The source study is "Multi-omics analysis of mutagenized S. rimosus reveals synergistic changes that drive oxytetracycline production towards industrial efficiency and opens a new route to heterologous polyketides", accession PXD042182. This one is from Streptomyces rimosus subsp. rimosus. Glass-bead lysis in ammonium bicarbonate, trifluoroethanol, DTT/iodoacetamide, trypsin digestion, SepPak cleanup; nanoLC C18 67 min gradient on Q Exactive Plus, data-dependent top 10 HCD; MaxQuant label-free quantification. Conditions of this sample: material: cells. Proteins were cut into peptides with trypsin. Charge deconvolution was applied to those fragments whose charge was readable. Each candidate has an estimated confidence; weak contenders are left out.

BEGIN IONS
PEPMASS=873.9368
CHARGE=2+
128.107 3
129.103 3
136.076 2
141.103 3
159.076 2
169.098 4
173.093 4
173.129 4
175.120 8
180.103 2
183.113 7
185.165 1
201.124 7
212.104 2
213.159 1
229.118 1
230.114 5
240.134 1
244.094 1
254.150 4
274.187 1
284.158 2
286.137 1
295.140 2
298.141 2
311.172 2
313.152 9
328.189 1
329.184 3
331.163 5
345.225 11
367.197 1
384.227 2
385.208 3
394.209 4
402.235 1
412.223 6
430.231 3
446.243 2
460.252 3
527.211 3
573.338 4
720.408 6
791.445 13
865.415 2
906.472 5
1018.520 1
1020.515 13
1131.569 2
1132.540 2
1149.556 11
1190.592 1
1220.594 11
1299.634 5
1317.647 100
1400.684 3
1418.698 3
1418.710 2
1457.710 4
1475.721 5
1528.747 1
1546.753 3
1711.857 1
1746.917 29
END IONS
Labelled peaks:
mz,ion
175.120,y1
274.187,y2
345.225,y3
460.252,y4
573.338,y5
720.408,y6
791.445,y7
906.472,y8
1020.515,y9
1149.556,y10
1220.594,y11
1317.647,y12
1418.698,y13
1475.721,y14
1546.753,y15
201.124,b2
329.184,b4
430.231,b5
1132.540,y10-NH3
1299.634,y12-H2O
1400.684,y13-H2O
1457.710,y14-H2O
1528.747,y15-H2O
183.113,b2-H2O
254.150,b3-H2O
311.172,b4-H2O
412.223,b5-H2O
173.129,a2
402.235,a5
141.103,internal PA-CO
159.076,internal GT
169.098,internal PA
173.093,internal TA
212.104,internal TAG-H2O
229.118,internal LD
230.114,internal TAG
244.094,internal EN
298.141,internal PAE
331.163,internal TAGT
527.211,internal PAEND
Peptide candidates:
#1 VTAGTPAENDAFLDAVR	99%
Monoisotopic mass: 1745.8584 Da
Mass error: +0.4 ppm
Matched intensity: 79%
Backbone bonds with an ion: 15 of 16
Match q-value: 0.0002
Organism: Streptomyces rimosus
Order not shown by the fragments: V1-T2